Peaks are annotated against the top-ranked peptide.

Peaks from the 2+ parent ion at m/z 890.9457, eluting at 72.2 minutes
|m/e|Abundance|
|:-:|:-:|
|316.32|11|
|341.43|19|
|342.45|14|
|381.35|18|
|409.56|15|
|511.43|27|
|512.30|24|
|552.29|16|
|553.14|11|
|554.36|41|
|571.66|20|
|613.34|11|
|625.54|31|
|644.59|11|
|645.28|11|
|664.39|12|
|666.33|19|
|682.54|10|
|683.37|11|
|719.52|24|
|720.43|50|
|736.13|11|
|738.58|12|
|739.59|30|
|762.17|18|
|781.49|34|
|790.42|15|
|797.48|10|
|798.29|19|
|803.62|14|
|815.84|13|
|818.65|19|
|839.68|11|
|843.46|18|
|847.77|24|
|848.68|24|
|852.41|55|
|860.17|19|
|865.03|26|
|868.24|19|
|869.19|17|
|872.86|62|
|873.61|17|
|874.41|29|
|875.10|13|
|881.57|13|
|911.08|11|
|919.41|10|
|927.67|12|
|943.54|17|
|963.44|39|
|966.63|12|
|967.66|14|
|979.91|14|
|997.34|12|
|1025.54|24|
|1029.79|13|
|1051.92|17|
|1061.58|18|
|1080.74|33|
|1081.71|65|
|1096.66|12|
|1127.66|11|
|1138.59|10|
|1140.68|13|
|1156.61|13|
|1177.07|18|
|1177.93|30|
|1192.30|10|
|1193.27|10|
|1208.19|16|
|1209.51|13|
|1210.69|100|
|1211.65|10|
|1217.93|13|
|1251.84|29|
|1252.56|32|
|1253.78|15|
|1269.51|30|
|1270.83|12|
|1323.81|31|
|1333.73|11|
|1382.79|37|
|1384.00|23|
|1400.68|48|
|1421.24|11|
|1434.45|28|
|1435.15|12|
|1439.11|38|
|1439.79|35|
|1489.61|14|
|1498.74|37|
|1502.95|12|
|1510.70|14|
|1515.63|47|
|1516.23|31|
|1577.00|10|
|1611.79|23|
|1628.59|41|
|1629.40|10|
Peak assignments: y3 = 381.35 | y5 = 625.54 | y6 = 739.59 | y7 = 852.41 | y8 = 967.66 | y9 = 1081.71 | y10 = 1210.69 | y11 = 1323.81 | y13(2+) = 790.42 | y14(2+) = 847.77 | b10 = 1156.61 | b11 = 1269.51 | b12 = 1400.68 | b13 = 1515.63 | b14 = 1628.59 | b5-NH3 = 554.36 | b6-NH3 = 683.37 | b7-NH3 = 797.48 | b9-NH3 = 1025.54 | b10-H2O = 1138.59 | b14-NH3 = 1611.79 | y10 13C = 1211.65 | b14 13C = 1629.40
Candidates:
- SNQQLENDLNLMDIK[Label:13C(6)]	0.99
Modifications: a heavy SILAC label on K15
Calculated mass: 1779.8768 Da
Bonds covered: 13 of 14
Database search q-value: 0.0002
Source protein: Ras GTPase-activating-like protein IQGAP1 (Iqgap1, Q9JKF1)
Protein's organism: Mus musculus
Stretches of unproven order: none

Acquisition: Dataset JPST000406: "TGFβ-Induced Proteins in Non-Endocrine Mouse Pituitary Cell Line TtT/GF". The sample was obtained from Mus musculus. For digestion, trypsin was used. Instrument of acquisition: LTQ Orbitrap. Fragments were measured at unit resolution, so match them within 0.5 m/z.